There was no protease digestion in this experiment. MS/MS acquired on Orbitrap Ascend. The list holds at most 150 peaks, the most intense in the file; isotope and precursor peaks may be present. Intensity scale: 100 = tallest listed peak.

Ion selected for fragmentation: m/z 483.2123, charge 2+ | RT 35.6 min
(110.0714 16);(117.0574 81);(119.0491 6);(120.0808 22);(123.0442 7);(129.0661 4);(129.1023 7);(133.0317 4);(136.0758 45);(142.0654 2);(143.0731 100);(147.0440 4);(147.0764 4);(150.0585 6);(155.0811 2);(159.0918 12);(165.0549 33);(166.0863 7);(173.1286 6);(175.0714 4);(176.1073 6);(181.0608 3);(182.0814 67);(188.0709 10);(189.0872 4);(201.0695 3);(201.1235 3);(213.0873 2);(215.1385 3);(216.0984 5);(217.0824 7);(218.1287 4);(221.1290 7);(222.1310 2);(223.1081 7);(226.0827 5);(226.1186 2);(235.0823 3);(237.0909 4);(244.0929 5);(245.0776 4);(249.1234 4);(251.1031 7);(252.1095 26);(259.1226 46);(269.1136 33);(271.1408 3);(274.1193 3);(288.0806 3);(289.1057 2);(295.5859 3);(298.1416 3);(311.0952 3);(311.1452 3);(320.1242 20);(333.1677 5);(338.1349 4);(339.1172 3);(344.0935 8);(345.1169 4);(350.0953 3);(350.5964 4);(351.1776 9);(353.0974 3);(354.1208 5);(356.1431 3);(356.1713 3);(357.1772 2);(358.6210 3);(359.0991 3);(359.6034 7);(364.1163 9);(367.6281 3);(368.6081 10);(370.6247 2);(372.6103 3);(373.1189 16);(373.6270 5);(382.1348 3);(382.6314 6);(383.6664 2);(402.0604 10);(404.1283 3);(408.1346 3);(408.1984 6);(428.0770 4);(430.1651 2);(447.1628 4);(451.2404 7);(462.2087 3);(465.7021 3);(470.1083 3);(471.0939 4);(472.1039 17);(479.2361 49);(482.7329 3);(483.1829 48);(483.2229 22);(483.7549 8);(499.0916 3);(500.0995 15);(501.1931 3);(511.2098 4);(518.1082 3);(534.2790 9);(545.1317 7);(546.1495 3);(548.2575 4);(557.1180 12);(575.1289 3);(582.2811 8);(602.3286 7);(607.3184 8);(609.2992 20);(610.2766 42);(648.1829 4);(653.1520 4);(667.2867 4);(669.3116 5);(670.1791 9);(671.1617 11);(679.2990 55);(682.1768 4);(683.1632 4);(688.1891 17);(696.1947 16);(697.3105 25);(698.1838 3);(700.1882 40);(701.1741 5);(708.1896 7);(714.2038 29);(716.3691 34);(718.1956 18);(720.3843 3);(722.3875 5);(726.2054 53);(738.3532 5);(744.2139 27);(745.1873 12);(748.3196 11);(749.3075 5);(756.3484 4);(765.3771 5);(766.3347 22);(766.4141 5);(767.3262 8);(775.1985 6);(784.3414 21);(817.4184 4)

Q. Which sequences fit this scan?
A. HNVGAMSSY
Assignment confidence: very high, 99%
Runners-up: none

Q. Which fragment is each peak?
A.
ion	m/z
Imm-H	110.0714
Imm-Y	136.0758
y1	182.0814
b2-NH3	235.0823
y2-H2O	251.1031
b2	252.1095
y2	269.1136
int(NVG)	271.1408
b3-H2O	333.1677
y3-H2O	338.1349
b3	351.1776
y3	356.1431
b8-H2O²⁺	383.6664
b4	408.1984
a5	451.2404
b5-NH3	462.2087
b5	479.2361
a6	582.2811
b6	610.2766
a7	669.3116
b7-H2O	679.2990
b7	697.3105
a8	756.3484
b8-H2O	766.3347
b8	784.3414

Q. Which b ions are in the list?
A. b2, b3, b4, b5, b6, b7 and b8.

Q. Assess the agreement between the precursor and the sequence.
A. The computed m/z is 483.2109; the error is therefore +2.9 ppm.

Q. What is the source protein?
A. Sodium-coupled neutral amino acid transporter 5 (SLC38A5, Q8WUX1), residues 134 to 142.